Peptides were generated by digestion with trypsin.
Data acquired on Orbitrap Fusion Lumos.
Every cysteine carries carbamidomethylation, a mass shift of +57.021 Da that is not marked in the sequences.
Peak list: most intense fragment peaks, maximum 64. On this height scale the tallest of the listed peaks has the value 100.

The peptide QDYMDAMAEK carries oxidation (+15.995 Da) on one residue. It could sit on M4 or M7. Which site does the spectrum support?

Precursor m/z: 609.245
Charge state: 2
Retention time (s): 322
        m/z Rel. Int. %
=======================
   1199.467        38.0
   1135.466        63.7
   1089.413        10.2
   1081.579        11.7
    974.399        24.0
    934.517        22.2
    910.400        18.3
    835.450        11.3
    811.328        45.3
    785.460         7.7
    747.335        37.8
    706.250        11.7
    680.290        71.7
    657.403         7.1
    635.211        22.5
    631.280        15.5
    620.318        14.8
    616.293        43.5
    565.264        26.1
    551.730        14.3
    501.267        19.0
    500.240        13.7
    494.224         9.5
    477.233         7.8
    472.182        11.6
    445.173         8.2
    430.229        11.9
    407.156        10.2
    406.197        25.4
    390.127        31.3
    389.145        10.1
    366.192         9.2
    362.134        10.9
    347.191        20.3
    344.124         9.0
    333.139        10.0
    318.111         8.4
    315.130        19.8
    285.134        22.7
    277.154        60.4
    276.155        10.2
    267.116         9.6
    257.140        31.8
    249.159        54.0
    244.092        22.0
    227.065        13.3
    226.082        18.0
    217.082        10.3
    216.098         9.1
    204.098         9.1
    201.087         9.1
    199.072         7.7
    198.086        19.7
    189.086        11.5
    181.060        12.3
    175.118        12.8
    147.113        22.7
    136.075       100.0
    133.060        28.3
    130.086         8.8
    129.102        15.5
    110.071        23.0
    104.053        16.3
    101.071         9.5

Compatible with y4 at 494.224, y5 at 565.264 and y6 at 680.290: M7. Not compatible: M4. Modified at M7: QDYMDAM[Oxidation]AEK.

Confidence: 99%
Fragment annotation:
147.11  y1
276.16  y2
347.19  y3
494.22  y4
565.26  y5
680.29  y6
811.33  y7
974.40  y8
1089.41  y9
244.09  b2
407.16  b3
129.10  y1-H2O
130.09  y1-NH3
430.23  y4-CH4SO
501.27  y5-CH4SO
616.29  y6-CH4SO
747.34  y7-CH4SO
910.40  y8-CH4SO
226.08  b2-H2O
227.07  b2-NH3
389.15  b3-H2O
390.13  b3-NH3
635.21  b5-H2O
706.25  b6-H2O
101.07  a1
216.10  a2
318.11  int(MDA)
104.05  M immonium
136.08  Y immonium